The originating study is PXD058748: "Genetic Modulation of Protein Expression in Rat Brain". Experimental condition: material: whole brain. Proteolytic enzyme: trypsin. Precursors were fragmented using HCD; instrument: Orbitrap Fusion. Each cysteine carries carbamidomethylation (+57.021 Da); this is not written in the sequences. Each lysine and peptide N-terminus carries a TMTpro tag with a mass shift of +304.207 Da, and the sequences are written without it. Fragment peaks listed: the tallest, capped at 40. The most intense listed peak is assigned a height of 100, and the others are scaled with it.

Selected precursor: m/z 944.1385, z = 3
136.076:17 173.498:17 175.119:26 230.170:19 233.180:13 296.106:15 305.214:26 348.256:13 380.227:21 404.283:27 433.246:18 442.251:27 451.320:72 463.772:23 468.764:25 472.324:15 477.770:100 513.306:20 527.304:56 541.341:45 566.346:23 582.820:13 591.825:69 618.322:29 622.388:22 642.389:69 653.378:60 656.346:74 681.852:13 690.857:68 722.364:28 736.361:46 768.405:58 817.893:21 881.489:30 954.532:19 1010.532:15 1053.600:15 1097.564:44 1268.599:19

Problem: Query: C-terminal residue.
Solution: Lysine, symbol K.

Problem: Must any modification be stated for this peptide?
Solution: Negative.

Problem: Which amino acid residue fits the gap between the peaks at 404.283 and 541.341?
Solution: Gap of 137.058 observed, consistent with residue mass 137.059 for histidine (H).

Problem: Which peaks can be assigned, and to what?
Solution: immonium Y at 136.076; whole tag at 305.214; b1 at 404.283; b6-H2O^2 at 433.246; b6^2 at 442.251; y1 at 451.320; b7-H2O^2 at 468.764; b7^2 at 477.770; b8^2 at 527.304; b2 at 541.341; y2 at 566.346; b9-H2O^2 at 582.820; b9^2 at 591.825; b3 at 642.389; y3 at 653.378; b10^2 at 656.346; b11^2 at 736.361; y4 at 768.405; b12^2 at 817.893; y5 at 881.489; b7 at 954.532; y6 at 1010.532; b8 at 1053.600; y7 at 1097.564

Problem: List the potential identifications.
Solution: VHTPSGAVEECYVSELDSDK (99%)